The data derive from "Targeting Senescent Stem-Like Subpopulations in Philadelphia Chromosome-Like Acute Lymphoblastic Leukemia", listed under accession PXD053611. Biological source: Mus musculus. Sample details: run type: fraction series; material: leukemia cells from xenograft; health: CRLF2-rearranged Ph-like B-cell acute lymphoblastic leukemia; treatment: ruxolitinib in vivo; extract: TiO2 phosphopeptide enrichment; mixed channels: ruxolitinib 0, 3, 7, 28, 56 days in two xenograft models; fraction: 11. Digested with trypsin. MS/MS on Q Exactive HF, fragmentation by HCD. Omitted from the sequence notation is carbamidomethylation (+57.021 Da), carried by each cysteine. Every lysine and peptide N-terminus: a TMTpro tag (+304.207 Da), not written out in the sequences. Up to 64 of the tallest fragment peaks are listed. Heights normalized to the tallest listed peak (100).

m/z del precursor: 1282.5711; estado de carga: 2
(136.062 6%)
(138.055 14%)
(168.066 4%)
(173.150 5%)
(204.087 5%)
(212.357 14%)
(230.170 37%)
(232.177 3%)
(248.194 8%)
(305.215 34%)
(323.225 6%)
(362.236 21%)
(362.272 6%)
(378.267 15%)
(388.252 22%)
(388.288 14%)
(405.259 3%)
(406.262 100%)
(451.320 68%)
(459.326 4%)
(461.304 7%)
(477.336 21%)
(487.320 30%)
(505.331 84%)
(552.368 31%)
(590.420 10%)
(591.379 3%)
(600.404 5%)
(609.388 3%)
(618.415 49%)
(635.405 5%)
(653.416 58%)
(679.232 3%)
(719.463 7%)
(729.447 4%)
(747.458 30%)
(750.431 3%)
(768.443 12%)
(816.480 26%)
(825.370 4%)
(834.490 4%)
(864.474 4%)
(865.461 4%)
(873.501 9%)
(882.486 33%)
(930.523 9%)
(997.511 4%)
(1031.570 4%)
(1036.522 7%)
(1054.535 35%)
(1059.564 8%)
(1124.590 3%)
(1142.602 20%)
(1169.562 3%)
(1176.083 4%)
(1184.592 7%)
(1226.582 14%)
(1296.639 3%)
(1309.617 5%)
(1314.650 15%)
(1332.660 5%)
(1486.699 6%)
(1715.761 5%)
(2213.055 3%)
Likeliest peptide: TVLES(ph)GGET(ph)GDGDNDTTK (prob. 0.99)
Formula: C86[13C]14H166N22[15N]4O47P2
Precursor mass error: +2.0 ppm
Share of listed intensity explained: 73%
Bonds covered: 13 of 17
From protein: H/ACA ribonucleoprotein complex subunit DKC1 (Dkc1, Q9ESX5)
Residues: 477-494
Species: Mus musculus
Measured neutral mass: 2563.128 Da
Order taken from the database: S5-T9
Peaks accounted for: 305.215 (intact tag), 378.267 (a1), 406.262 (b1), 451.320 (y1), 477.336 (a2), 487.320 (b2-H2O), 505.331 (b2), 552.368 (y2), 590.420 (a3), 600.404 (b3-H2O), 618.415 (b3), 635.405 (y3-H2O), 653.416 (y3), 719.463 (a4), 729.447 (b4-H2O), 747.458 (b4), 750.431 (y4-H2O), 768.443 (y4), 816.480 (b5-H3PO4), 864.474 (y5-H2O), 865.461 (y5-NH3), 873.501 (b6-H3PO4), 882.486 (y5), 930.523 (b7-H3PO4), 997.511 (y6), 1036.522 (y7-H2O), 1054.535 (y7), 1059.564 (b8-H3PO4), 1169.562 (y8), 1226.582 (y9), 1309.617 (y10-H3PO4)